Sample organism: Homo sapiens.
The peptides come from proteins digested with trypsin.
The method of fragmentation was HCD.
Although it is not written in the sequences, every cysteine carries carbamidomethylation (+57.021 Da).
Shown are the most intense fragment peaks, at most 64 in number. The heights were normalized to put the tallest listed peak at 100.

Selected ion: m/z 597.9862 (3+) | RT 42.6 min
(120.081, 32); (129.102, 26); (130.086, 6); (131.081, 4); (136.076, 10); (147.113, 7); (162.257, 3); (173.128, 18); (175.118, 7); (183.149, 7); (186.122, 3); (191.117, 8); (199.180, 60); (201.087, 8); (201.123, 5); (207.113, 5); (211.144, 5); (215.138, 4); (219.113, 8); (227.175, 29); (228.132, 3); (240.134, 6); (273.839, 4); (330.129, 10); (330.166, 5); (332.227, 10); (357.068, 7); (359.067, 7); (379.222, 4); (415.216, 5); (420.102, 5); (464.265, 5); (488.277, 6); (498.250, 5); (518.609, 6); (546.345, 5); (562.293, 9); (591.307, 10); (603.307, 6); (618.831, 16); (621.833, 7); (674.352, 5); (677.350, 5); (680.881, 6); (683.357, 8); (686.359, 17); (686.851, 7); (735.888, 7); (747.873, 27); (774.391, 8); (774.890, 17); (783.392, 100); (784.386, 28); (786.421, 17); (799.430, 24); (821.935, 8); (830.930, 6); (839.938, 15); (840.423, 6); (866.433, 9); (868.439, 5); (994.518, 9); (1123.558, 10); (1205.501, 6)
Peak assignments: 120.081 = imm(F), 129.102 = y1-H2O+, 130.086 = y1-NH3+, 147.113 = y1+, 186.122 = int(GK), 199.180 = a2+, 201.087 = int(AE), 227.175 = b2+, 330.129 = int(AEE), 332.227 = y3+, 562.293 = y10++, 591.307 = y6+, 618.831 = y11++, 674.352 = y12-H2O++, 683.357 = y12++, 747.873 = y13++, 774.391 = y14-H2O++, 774.890 = y14-NH3++, 783.392 = y14++, 830.930 = y15-H2O++, 839.938 = y15++, 866.433 = y8+, 994.518 = y9+, 1123.558 = y10+
Call: LLAEEIEKFQGSDGKK (very high)
Chemical formula: C79H130N20O27
Theoretical neutral mass: 1790.9414 Da
Mass error: -2.6 ppm
Matched intensity: 59%
Bonds covered: 11 of 15
From protein: KH domain-containing, RNA-binding, signal transduction-associated protein 2 (KHDRBS2, Q5VWX1)
Protein's organism: Homo sapiens
Order taken from the database: F9-Q10, G11-D13, G14-K15